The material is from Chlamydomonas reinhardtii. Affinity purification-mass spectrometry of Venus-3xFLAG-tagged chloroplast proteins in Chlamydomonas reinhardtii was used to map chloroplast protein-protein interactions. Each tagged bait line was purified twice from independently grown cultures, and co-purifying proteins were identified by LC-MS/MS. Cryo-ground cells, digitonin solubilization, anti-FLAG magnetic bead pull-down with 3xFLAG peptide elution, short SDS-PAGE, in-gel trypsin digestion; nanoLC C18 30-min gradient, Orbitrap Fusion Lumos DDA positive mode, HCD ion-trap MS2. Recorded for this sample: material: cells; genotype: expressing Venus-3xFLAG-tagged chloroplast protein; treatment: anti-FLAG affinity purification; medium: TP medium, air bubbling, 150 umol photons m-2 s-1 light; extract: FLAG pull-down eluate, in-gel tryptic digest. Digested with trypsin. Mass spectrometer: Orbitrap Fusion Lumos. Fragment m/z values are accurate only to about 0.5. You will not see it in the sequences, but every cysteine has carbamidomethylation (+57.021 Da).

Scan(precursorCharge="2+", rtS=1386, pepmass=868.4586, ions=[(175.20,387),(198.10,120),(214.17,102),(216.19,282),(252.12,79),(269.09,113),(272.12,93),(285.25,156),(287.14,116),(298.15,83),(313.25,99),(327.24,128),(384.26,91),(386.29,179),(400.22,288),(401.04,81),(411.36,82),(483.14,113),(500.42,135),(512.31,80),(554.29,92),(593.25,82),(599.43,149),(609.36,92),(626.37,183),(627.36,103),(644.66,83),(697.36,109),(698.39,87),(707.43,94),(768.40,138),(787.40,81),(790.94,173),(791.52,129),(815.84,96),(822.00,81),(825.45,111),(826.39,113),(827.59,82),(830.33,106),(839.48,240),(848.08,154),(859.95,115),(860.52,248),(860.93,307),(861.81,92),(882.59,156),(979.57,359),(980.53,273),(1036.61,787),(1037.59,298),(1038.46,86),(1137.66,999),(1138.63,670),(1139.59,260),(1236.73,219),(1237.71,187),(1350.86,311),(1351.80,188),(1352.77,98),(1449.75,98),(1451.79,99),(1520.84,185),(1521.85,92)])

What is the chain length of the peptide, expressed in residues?
19 amino acid residues.

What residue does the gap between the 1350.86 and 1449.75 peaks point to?
Measured gap 98.89 versus residue mass 99.07: a match to valine (V).

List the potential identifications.
SKAVNVTGPGGAAPEGAPR [99%]

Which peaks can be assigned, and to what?
1137.66 -> y13 | 1036.61 -> y12 | 1138.63 -> y13 isotope | 175.20 -> y1 | 979.57 -> y11 | 1350.86 -> y15 | 1037.59 -> y12 isotope | 400.22 -> y4 | 216.19 -> b2 | 980.53 -> y11 isotope | 1236.73 -> y14 | 1351.80 -> y15 isotope | 1237.71 -> y14 isotope | 1520.84 -> y17 | 626.37 -> y6 | 386.29 -> b4 | 882.59 -> y10 | 599.43 -> b6 | 768.40 -> y8 | 500.42 -> b5 | 198.10 -> b2-H2O | 287.14 -> b3 | 825.45 -> y9 | 697.36 -> y7 | 1449.75 -> y16 | 272.12 -> y2 | 609.36 -> y6-NH3 | 1521.85 -> y17 isotope | 401.04 -> y4 isotope | 512.31 -> y5-NH3

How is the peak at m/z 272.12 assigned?
That's y2 at m/z 272.12, in other words the last 2 residues (PR), charge 1+.

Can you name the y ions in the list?
y1, y2, y4, y6, y7, y8, y9, y10, y11, y12, y13, y14, y15, y16 and y17.

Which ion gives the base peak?
The annotation at m/z 1137.66 is y13, which stands for the last 13 residues (TGPGGAAPEGAPR), charge 1+.